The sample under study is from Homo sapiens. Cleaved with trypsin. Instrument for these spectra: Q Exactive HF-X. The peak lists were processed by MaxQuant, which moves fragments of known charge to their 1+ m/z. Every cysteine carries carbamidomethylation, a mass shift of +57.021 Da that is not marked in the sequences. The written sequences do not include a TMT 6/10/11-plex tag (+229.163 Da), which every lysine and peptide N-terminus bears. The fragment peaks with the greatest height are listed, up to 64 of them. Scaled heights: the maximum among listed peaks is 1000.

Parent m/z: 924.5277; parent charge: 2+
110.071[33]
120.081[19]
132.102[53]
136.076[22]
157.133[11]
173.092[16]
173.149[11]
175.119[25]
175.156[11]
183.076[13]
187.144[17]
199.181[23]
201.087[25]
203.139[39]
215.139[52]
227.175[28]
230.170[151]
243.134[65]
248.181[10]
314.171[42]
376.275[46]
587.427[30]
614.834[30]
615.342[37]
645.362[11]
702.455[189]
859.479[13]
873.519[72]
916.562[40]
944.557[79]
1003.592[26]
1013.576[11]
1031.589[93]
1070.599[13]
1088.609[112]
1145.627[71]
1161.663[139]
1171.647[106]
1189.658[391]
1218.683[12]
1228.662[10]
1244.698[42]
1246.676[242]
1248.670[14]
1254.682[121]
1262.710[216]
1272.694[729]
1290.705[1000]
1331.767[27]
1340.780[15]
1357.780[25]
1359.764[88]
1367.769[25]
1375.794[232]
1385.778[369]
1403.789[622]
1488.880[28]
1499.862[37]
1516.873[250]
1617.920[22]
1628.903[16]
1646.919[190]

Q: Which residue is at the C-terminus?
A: Leucine or isoleucine, i.e. L/I.

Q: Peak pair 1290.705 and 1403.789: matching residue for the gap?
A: A gap of 113.084 fits leucine or isoleucine (L/I), residue mass 113.084.

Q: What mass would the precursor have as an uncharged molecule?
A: 1847.041 Da, i.e. (m/z − 1.00728) × 2.

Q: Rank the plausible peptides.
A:
  KDGNASGTTLLEAL 0.99

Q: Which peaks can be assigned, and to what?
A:
132.102,y1+
203.139,y2+
587.427,b1+
702.455,b2+
873.519,b4+
944.557,b5+
1031.589,b6+
1088.609,b7+
1189.658,b8+
1290.705,b9+
1403.789,b10+
1516.873,b11+
314.171,y3-H2O+
1013.576,b6-H2O+
1070.599,b7-H2O+
1171.647,b8-H2O+
1272.694,b9-H2O+
1385.778,b10-H2O+
1628.903,b12-NH3+
916.562,a5+
1003.592,a6+
1161.663,a8+
1262.710,a9+
1375.794,a10+
1488.880,a11+
173.092,internal-EA-CO
183.076,internal-EA-H2O
187.144,internal-TL-CO
199.181,internal-LL-CO
201.087,internal-EA
215.139,internal-TL
227.175,internal-LL
243.134,internal-LE
230.170,whole tag

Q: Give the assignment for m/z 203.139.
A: The m/z 203.139 peak is y2+, meaning the last 2 residues (AL), charge 1+.